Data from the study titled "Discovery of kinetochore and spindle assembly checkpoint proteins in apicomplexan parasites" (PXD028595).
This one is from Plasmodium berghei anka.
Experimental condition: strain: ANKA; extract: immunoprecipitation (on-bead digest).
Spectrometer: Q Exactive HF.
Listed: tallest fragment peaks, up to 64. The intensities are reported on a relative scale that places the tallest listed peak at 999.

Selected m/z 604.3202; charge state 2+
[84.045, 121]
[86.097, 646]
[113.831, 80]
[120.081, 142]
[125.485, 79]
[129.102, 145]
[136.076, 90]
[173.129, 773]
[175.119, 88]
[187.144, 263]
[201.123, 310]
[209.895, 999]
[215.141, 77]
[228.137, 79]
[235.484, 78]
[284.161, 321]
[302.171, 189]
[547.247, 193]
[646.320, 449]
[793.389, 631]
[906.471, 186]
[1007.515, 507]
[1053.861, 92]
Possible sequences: no peptide assigned
Neutral mass: 1206.626 Da